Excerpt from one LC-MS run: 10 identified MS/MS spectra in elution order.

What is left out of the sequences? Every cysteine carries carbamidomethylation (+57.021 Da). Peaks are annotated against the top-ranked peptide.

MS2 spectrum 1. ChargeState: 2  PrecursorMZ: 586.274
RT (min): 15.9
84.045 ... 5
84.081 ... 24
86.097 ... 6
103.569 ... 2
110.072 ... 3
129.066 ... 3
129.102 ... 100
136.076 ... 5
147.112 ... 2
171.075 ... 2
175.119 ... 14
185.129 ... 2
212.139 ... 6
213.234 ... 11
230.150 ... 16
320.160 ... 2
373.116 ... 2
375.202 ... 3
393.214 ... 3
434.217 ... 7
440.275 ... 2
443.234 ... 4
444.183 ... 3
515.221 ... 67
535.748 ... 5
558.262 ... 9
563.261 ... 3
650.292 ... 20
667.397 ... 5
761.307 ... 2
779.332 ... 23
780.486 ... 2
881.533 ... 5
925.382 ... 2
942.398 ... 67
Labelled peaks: imm(E-H2O) = 84.045; imm(K-NH3) = 84.081; imm(Y) = 136.076; y1 = 175.119; b2-H2O = 212.139; b2 = 230.150; b3-H2O = 375.202; b3 = 393.214; y4 = 434.217; y9^2 = 535.748; y5 = 563.261; y6 = 650.292; y7 = 779.332; y8 = 942.398
Candidate sequences:
1) TKYESEGMAR (99%)
Explained intensity: 46%
Precursor neutral mass: 1170.533 Da
Stretches of unproven order: G7-A9

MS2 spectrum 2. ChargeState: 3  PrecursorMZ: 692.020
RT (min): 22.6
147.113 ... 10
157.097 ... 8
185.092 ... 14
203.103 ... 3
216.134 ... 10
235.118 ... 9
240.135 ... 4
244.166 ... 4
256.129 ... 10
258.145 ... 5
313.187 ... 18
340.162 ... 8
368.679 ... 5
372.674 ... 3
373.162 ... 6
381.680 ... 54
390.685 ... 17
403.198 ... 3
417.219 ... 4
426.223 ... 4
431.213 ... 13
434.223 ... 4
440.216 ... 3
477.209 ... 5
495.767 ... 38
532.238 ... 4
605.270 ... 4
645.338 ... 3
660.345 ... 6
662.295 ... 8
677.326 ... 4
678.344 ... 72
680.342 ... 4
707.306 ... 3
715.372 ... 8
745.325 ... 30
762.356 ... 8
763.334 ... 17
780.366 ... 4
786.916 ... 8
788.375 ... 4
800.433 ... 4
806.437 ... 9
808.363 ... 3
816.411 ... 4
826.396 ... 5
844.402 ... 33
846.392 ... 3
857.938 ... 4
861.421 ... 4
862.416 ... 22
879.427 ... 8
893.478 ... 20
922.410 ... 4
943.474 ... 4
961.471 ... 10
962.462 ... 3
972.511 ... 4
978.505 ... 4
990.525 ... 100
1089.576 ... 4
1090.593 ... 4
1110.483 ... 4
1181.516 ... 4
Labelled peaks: y1 = 147.113; y2-H2O = 258.145; internal PSK = 313.187; internal THT = 340.162; internal PFSA = 403.198; y4 = 434.223; y9^2 = 495.767; internal PFSAE = 532.238; y6 = 678.344; y7 = 806.437; y8 = 893.478; y9-H2O = 972.511; y9 = 990.525; y10 = 1089.576
Candidate sequences:
1) (+42.01)-M(+15.99)ATHTQGTVVPSKPFSAEK (90%)
Explained intensity: 42%
Precursor neutral mass: 2073.038 Da
Stretches of unproven order: M1-V9, P14-F15, S16-E18

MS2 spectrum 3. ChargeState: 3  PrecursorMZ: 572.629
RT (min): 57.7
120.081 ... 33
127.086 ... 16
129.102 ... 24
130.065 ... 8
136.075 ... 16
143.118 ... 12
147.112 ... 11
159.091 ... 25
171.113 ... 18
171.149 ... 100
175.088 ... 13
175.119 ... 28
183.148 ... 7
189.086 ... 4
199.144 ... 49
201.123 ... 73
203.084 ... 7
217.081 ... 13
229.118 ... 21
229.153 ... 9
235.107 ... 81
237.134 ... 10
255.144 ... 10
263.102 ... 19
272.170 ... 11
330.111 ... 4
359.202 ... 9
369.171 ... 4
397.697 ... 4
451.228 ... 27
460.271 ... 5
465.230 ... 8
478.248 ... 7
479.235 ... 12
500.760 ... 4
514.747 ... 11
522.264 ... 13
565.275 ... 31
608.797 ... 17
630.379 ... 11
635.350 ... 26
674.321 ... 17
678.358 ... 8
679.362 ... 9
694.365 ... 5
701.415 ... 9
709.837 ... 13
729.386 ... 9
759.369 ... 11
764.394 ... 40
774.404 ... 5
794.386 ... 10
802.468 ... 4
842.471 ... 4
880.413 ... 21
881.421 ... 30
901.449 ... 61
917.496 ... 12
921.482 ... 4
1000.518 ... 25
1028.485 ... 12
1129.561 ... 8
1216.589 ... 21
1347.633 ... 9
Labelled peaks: imm(Y) = 136.075; internal VA-CO = 143.118; internal VA = 171.113; a2 = 171.149; internal AM-CO = 175.088; y1 = 175.119; internal SE-CO = 189.086; b2 = 199.144; internal EV-CO = 201.123; internal AM = 203.084; internal SE = 217.081; internal EV = 229.118; internal VH = 237.134; y2-NH3 = 255.144; y2 = 272.170; y3 = 359.202; y7^2 = 451.228; y8^2 = 500.760; y4 = 522.264; y9^2 = 565.275; y10^2 = 608.797; y5 = 635.350; y11^2 = 674.321; y12^2 = 709.837; y13^2 = 759.369; y6 = 764.394; y7 = 901.449; y8 = 1000.518; y9 = 1129.561; y10 = 1216.589; y11 = 1347.633
Candidate sequences:
1) VVVAMSEVHELYSPR (99%)
Explained intensity: 62%
Precursor neutral mass: 1714.865 Da
Stretches of unproven order: none

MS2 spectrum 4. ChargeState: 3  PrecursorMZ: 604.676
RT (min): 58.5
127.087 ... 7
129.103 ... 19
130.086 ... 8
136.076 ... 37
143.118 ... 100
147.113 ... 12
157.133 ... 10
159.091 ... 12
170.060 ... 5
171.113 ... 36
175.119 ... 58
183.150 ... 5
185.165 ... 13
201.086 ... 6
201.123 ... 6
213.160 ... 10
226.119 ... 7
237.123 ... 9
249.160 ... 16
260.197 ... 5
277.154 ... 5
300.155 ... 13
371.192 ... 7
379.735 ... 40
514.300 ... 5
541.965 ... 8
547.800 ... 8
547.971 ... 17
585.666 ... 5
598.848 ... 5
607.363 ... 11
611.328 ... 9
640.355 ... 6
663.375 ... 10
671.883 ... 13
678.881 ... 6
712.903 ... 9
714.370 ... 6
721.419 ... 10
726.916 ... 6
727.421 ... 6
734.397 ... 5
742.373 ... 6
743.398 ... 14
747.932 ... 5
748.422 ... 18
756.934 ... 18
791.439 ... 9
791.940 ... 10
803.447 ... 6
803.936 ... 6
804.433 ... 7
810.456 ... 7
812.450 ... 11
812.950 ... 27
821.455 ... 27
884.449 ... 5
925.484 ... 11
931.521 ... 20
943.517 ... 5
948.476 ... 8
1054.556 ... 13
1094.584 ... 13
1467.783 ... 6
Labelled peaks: a2 = 143.118; b2 = 171.113; y1 = 175.119; internal EA = 201.086; internal IS = 201.123; b3 = 300.155; b4 = 371.192; y6^2 = 379.735; y14^3 = 547.971; y15^3 = 585.666; y10-NH3^2 = 598.848; y10^2 = 607.363; y11^2 = 671.883; y12-NH3^2 = 712.903; y12^2 = 721.419; y13-H2O^2 = 747.932; y13-NH3^2 = 748.422; y13^2 = 756.934; y14-H2O^2 = 812.450; y14-NH3^2 = 812.950; y14^2 = 821.455; b10 = 1054.556
Candidate sequences:
1) GIEAVEAIRDISINRR (90%)
Explained intensity: 54%
Source protein: TROVE domain-containing protein (DPMN_100593, A0A9D4LG75)
Residues: 78-93
Precursor neutral mass: 1811.006 Da
Stretches of unproven order: A7-D10, I11-R15

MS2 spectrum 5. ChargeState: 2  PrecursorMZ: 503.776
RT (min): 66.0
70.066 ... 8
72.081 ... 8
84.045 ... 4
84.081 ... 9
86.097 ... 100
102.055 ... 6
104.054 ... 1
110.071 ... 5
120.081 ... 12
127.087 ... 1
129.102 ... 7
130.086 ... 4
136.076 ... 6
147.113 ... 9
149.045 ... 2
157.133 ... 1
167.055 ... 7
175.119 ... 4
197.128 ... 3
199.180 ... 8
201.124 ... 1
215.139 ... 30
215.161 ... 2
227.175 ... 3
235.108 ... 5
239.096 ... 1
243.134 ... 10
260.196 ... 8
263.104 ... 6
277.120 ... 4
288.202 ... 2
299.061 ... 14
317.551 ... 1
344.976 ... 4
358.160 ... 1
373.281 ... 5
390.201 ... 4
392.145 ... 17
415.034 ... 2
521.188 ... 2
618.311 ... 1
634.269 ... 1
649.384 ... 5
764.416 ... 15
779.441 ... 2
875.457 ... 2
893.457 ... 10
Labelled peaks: imm(E-H2O) = 84.045; imm(K-NH3) = 84.081; imm(L/I) = 86.097; imm(E) = 102.055; imm(F) = 120.081; y1-H2O = 129.102; y1-NH3 = 130.086; y1 = 147.113; internal LL-CO = 199.180; a2 = 215.139; internal LL = 227.175; internal DF-CO = 235.108; b2 = 243.134; y2 = 260.196; internal DF = 263.104; internal FE = 277.120; b3 = 358.160; y3 = 373.281; internal FEL = 390.201; internal EDF = 392.145; internal EDFE = 521.188; b5 = 634.269; y5 = 649.384; y6 = 764.416; y7-H2O = 875.457; y7 = 893.457
Candidate sequences:
1) LEDFELLK (99%)
Explained intensity: 79%
Source protein: Uncharacterized protein (DPMN_095519, A0A9D4L7J0)
Residues: 190-197
Precursor neutral mass: 1005.537 Da
Stretches of unproven order: F4-E5

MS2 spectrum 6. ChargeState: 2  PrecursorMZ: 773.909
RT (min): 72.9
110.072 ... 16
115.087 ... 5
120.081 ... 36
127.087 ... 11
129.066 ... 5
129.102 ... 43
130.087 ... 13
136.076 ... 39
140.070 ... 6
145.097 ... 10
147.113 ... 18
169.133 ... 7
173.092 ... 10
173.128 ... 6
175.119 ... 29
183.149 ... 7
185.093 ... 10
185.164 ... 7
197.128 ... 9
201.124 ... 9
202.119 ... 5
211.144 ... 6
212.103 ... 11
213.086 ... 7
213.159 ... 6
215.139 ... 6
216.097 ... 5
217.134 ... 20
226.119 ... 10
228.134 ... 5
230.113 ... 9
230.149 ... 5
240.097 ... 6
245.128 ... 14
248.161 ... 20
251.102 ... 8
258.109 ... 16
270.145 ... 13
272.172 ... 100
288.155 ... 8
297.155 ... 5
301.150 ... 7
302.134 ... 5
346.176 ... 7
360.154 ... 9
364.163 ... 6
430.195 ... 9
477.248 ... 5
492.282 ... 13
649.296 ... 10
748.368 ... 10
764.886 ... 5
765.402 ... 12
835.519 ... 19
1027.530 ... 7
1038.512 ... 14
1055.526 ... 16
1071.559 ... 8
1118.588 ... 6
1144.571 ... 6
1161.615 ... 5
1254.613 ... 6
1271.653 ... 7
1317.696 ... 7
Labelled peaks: imm(F) = 120.081; y1-H2O = 129.102; y1-NH3 = 130.087; y1 = 147.113; a2 = 202.119; b2-H2O = 212.103; b2-NH3 = 213.086; b2 = 230.113; y2-H2O = 230.149; y2 = 248.161; internal PFT = 346.176; b3-NH3 = 360.154; y4 = 492.282; a8 = 1027.530; b8-NH3 = 1038.512; b8 = 1055.526; y8 = 1071.559; y10 = 1317.696
Candidate sequences:
1) QTFVFRFEPFTK (90%)
Explained intensity: 32%
Precursor neutral mass: 1545.803 Da
Stretches of unproven order: Q1-T2, F3-V4, F5-E8, P9-F10

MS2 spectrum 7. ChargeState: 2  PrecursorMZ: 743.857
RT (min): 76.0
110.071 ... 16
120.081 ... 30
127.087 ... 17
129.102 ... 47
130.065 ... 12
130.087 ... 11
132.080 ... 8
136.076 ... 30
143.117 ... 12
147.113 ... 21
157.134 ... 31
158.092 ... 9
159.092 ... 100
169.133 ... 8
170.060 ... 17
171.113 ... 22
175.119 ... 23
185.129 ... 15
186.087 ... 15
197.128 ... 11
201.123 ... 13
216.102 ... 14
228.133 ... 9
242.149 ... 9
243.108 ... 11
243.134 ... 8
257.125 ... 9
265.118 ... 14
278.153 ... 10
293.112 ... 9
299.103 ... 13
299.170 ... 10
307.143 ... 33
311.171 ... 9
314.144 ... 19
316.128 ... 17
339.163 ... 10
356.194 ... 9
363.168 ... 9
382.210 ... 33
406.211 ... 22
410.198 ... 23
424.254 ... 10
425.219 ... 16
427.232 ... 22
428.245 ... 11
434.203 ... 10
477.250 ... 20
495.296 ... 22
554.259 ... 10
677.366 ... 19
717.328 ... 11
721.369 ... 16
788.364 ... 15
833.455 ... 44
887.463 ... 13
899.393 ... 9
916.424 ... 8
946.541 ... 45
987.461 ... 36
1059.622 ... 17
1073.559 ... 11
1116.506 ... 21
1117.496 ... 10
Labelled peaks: imm(F) = 120.081; y1-H2O = 129.102; y1-NH3 = 130.087; imm(Y) = 136.076; y1 = 147.113; a2 = 157.134; imm(W) = 159.092; b2 = 185.129; y2 = 278.153; internal QAY = 363.168; y3 = 425.219; internal AQAY = 434.203; y4 = 554.259; y5 = 717.328; y6 = 788.364; y7-NH3 = 899.393; y7 = 916.424; y8 = 987.461; y9 = 1116.506
Candidate sequences:
1) ALWEAQAYEFMK (99%)
Explained intensity: 38%
Source protein: Vacuolar protein sorting-associated protein 41 homolog (DPMN_060078, A0A9D4C4Y4)
Residues: 447-458
Precursor neutral mass: 1485.699 Da
Stretches of unproven order: A1-L2
Likely interfering peptide: LGANAILGVSLAVCK, 2+, precursor 743.43. Ions: b2 = 171.113; b3 = 242.149; y2 = 307.143; b4 = 356.194; y3 = 406.211; b5 = 427.232; y4 = 477.250; y6 = 677.366; y8 = 833.455; y9 = 946.541; y10 = 1059.622

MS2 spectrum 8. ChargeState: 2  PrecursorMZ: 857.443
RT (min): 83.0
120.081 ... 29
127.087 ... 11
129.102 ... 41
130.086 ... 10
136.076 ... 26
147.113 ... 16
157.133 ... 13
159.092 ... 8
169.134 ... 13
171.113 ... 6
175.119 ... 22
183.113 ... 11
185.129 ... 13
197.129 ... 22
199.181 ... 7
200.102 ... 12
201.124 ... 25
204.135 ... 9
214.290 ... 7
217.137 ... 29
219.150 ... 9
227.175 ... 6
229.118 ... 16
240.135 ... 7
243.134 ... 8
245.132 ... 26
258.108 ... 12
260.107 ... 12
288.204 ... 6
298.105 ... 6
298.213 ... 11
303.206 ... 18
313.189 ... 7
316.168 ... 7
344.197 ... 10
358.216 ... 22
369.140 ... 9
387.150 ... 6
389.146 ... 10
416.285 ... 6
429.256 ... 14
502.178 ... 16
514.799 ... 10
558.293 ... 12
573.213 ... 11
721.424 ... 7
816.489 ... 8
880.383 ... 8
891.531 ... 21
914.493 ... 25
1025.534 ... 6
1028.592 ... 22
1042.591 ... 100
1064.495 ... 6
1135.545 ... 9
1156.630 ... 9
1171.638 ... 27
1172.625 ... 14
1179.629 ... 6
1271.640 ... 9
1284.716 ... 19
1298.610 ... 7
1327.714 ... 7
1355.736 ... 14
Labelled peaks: y1-H2O = 129.102; y1-NH3 = 130.086; imm(Y) = 136.076; y1 = 147.113; internal ADA = 258.108; b3-H2O = 298.105; y3 = 303.206; internal GIAA = 313.189; b4-H2O = 369.140; b4 = 387.150; y4 = 416.285; b5 = 502.178; y10^2 = 514.799; b6 = 573.213; y7 = 721.424; b9 = 880.383; y9 = 891.531; y10 = 1028.592; b11 = 1064.495; b12 = 1135.545; b13 = 1298.610; y13 = 1327.714
Candidate sequences:
1) (+42.01)-ADSADAIHGIAAYLGVK (99%)
Explained intensity: 30%
Source protein: GST C-terminal domain-containing protein (DPMN_030543, A0A9D4M2T9)
Residues: 2-18
Precursor neutral mass: 1712.871 Da
Stretches of unproven order: A1-A4, G15-V16

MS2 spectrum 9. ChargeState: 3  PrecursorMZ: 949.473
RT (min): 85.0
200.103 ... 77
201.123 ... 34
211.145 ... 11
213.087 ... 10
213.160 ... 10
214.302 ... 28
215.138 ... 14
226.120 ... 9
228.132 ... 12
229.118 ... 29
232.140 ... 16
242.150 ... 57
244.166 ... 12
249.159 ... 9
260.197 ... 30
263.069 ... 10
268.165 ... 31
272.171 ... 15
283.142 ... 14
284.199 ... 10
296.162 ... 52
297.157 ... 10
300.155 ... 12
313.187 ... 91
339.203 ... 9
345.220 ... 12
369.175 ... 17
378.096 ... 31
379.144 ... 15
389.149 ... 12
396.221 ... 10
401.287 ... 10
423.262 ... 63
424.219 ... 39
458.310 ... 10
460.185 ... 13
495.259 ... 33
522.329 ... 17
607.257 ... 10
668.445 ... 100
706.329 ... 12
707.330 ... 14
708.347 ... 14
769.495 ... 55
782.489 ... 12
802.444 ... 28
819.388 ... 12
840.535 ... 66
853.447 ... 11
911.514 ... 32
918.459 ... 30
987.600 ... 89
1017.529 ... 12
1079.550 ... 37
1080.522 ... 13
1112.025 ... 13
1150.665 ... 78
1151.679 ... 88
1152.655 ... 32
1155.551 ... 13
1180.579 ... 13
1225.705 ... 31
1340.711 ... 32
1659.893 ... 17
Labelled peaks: b2 = 200.103; y2 = 260.197; b3-NH3 = 296.162; internal AID = 300.155; b3 = 313.187; internal DM(+15.99)D = 378.096; y3 = 423.262; b4-NH3 = 424.219; b5-NH3 = 495.259; y4 = 522.329; y6 = 782.489; y7 = 911.514; y9 = 1225.705; y10 = 1340.711; y13 = 1659.893
Candidate sequences:
1) QALQAIDM(+15.99)DANGYVDWKEFLVYLK (90%)
Explained intensity: 32%
Precursor neutral mass: 2845.397 Da
Stretches of unproven order: Q1-A2, Q4-N11, G12-V14, W16-K17, F19-L20, L23-K24

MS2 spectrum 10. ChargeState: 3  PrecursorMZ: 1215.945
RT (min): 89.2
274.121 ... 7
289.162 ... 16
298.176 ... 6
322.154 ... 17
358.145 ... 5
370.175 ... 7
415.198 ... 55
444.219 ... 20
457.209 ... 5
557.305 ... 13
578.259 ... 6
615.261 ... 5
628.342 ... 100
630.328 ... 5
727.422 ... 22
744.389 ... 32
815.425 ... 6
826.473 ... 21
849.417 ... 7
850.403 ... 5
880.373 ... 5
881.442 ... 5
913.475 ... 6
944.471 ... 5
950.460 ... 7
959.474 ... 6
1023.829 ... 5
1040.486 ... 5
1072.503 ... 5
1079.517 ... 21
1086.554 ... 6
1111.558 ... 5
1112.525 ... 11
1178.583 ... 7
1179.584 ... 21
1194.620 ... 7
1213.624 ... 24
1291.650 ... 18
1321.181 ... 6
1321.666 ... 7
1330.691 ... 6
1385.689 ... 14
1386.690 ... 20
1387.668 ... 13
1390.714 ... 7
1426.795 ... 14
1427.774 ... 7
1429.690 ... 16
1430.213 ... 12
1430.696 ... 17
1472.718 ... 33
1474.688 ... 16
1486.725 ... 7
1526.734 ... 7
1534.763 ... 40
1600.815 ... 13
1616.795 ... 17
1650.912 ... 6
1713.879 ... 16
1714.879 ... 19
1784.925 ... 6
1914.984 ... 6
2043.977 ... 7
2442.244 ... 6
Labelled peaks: y3 = 289.162; internal PLS = 298.176; b3 = 415.198; b4 = 578.259; y6 = 628.342; y7 = 727.422; y8 = 826.473; y11 = 1213.624; y13 = 1385.689; y13 iso1 = 1386.690; y27^2 = 1429.690; y14 = 1472.718; y29^2 = 1534.763; y15 = 1600.815; y16 = 1713.879; y16 iso1 = 1714.879; y17 = 1784.925
Candidate sequences:
1) DIWYPLSMADNLALEEALKSGDCNIVVPIEGGR (90%)
Explained intensity: 49%
Source protein: DDHD domain-containing protein (DPMN_034193, A0A9D4M858)
Residues: 273-305
Precursor neutral mass: 3644.813 Da
Stretches of unproven order: D1-W3, P5-L6, S7-E16, G21-D22, C23-I25, P28-E30, G31-R33

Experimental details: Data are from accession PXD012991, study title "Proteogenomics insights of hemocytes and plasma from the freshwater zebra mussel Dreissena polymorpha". Sample: Dreissena polymorpha. Digestion of the proteins employed trypsin. Data acquired on Q Exactive.